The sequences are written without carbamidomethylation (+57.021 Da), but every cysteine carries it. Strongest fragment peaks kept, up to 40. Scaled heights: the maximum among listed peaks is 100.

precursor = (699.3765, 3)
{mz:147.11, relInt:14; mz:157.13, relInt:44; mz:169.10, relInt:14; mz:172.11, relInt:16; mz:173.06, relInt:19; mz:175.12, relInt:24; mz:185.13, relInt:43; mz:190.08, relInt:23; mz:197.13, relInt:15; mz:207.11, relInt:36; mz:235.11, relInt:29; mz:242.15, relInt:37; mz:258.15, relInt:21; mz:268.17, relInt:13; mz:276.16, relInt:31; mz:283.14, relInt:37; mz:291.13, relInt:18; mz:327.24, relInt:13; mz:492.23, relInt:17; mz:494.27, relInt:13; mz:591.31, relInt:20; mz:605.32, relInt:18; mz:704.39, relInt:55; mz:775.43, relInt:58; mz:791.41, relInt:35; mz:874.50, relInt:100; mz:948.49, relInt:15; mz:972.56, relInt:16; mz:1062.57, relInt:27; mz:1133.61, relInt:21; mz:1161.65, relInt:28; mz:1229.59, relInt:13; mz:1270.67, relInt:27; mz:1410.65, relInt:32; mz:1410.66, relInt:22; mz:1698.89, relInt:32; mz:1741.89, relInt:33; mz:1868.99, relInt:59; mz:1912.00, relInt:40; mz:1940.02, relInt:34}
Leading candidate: IAGIYK(carb)HHASAISVLTDEK 0.80
Annotated peaks:
m/z 147.11: y1
m/z 276.16: y2
m/z 492.23: y4
m/z 605.32: y5
m/z 704.39: y6
m/z 791.41: y7
m/z 1062.57: y10
m/z 1133.61: y11
m/z 1270.67: y12
m/z 1741.89: y15
m/z 1912.00: y17
m/z 185.13: b2
m/z 242.15: b3
m/z 258.15: y2-H2O
m/z 157.13: a2

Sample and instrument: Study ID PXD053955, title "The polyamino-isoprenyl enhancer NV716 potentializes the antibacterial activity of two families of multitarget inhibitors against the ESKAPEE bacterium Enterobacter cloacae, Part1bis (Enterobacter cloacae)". Species: Enterobacter cloacae. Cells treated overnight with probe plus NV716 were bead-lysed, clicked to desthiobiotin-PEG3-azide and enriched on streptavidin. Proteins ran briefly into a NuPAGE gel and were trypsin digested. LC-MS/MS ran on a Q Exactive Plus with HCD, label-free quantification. Recorded for this sample: strain: ATCC 23355; material: cell lysate; extract: streptavidin enrichment of click-labelled proteins. Enzyme used for proteolysis: trypsin. Acquisition instrument: Q Exactive Plus. Charge deconvolution was applied to those fragments whose charge was readable.